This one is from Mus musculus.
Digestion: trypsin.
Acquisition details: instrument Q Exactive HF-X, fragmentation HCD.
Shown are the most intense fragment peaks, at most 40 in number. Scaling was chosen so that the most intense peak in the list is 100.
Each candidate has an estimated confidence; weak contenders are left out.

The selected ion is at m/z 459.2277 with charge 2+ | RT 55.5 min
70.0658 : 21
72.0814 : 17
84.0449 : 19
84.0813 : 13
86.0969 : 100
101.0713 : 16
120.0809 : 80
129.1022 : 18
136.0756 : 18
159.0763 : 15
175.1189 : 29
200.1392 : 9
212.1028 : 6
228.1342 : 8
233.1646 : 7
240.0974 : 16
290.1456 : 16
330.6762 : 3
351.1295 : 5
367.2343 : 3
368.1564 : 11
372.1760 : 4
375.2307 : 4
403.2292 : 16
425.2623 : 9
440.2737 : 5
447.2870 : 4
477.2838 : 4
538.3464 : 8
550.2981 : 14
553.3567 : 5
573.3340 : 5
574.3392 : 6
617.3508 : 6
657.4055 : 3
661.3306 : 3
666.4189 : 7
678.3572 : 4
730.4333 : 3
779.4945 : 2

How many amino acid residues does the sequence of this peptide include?
Number of residues: 7.

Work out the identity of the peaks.
mz,ion
175.1189,y1 +R
290.1456,y2 +D
403.2292,y3 +L
550.2981,y4 +F
678.3572,y5 +Q
240.0974,b2 +[Gln->pyro-Glu]-QQ
368.1564,b3 +Q
661.3306,y5-NH3
330.6762,y5-H2O++
351.1295,b3-NH3
84.0449,a1
212.1028,a2
86.0969,immonium L/I
101.0713,immonium Q
120.0809,immonium F

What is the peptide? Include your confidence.
[Gln->pyro-Glu]-QQQFLDR
Confidence in the match: very strong, 99%

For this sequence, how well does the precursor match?
The calculated m/z comes out at 459.2274, for an error of +0.6 ppm.

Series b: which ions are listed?
b2 and b3.

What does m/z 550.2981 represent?
The m/z 550.2981 peak is y4, meaning the last 4 residues (FLDR), charge 1+.